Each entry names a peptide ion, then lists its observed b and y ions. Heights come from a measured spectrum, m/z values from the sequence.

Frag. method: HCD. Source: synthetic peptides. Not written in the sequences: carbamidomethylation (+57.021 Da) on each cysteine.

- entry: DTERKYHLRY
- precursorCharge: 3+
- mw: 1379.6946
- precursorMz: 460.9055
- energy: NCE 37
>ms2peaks
- 451.266 | 100 (y3)
- 588.325 | 95 (y4)
- 294.666 | 49 (y4(2+))
- 582.817 | 48 (y8(2+))
- 630.321 | 31 (b5)
- 633.341 | 24 (y9(2+))
- 751.389 | 23 (y5)
- 338.182 | 20 (y2)
- 518.296 | 20 (y7(2+))
- 465.725 | 16 (b7(2+))
- 217.082 | 9 (b2)
- 502.226 | 8 (b4)
- 879.484 | 8 (y6)
- 376.198 | 7 (y5(2+))
- 397.196 | 7 (b6(2+))
- 440.245 | 5 (y6(2+))
- 793.384 | 4 (b6)
- 182.081 | 3 (y1)
- 522.267 | 3 (b8(2+))
- 600.318 | 2 (b9(2+))

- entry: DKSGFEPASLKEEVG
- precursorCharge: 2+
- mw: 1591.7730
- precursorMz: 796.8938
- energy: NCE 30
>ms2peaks
- 929.494 | 100 (y9)
- 664.294 | 95 (b6)
- 709.844 | 84 (b13(2+))
- 244.129 | 67 (b2)
- 759.378 | 52 (b14(2+))
- 561.288 | 47 (y5)
- 645.322 | 41 (b12(2+))
- 1032.500 | 41 (b10)
- 1349.658 | 35 (y13)
- 535.251 | 27 (b5)
- 331.161 | 25 (b3)
- 1058.536 | 24 (y10)
- 832.384 | 23 (b8)
- 1160.595 | 21 (b11)
- 761.404 | 20 (y7)
- 739.380 | 19 (y14(2+))
- 175.108 | 18 (y2)
- 919.416 | 17 (b9)
- 1262.626 | 16 (y12)
- 674.372 | 12 (y6)
- 388.183 | 11 (b4)
- 1289.637 | 9 (b12)
- 433.193 | 6 (y4)

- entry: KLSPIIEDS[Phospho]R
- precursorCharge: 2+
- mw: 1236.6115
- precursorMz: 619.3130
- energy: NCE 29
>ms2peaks
- 329.218 | 100 (b3)
- 996.440 | 97 (y8)
- 909.408 | 87 (y7)
- 242.186 | 74 (b2)
- 175.119 | 54 (y1)
- 1109.524 | 33 (y9)
- 342.117 | 28 (y2)
- 699.271 | 21 (y5)
- 652.439 | 15 (b6)
- 455.208 | 13 (y7(2+))
- 586.187 | 13 (y4)
- 781.482 | 10 (b7)
- 498.724 | 8 (y8(2+))
- 539.355 | 8 (b5)
- 426.271 | 5 (b4)

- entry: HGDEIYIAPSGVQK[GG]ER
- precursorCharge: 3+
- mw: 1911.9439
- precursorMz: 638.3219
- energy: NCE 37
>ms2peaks
- 715.305 | 100 (b6)
- 1014.533 | 94 (y8)
- 552.241 | 63 (b5)
- 917.480 | 54 (y7)
- 830.448 | 29 (y6)
- 439.157 | 25 (b4)
- 674.358 | 25 (y4)
- 1085.570 | 20 (y9)
- 828.389 | 19 (b7)
- 507.770 | 17 (y8(2+))
- 175.119 | 14 (y1)
- 899.426 | 12 (b8)
- 546.299 | 11 (y3)
- 310.115 | 8 (b3)
- 195.088 | 7 (b2)
- 773.426 | 7 (y5)
- 304.162 | 5 (y2)
- 358.156 | 4 (b6(2+))
- 620.304 | 3 (b12(2+))
- 459.244 | 2 (y7(2+))
- 543.289 | 2 (y9(2+))
- 1198.654 | 2 (y10)

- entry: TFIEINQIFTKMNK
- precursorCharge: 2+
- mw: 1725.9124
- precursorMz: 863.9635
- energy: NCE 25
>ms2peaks
- 249.123 | 100 (b2)
- 491.250 | 100 (b4)
- 739.905 | 100 (y12(2+))
- 1123.593 | 100 (y9)
- 683.363 | 50 (y11(2+))
- 768.407 | 50 (y6)
- 846.436 | 50 (b7)

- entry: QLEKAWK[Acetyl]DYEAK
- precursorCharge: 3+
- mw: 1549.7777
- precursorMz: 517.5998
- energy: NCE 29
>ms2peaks
- 625.283 | 100 (y5)
- 218.150 | 89 (y2)
- 510.256 | 49 (y4)
- 795.388 | 48 (y6)
- 655.325 | 43 (y10(2+))
- 590.803 | 37 (y9(2+))
- 756.404 | 37 (b6)
- 147.113 | 36 (y1)
- 1052.505 | 19 (y8)
- 347.193 | 17 (y3)
- 981.468 | 15 (y7)
- 398.198 | 14 (y6(2+))
- 491.237 | 13 (y7(2+))
- 711.867 | 11 (y11(2+))
- 242.150 | 5 (b2)
- 526.756 | 4 (y8(2+))
- 702.843 | 4 (b11(2+))
- 255.632 | 3 (y4(2+))
- 570.325 | 2 (b5)
- 499.287 | 1 (b4)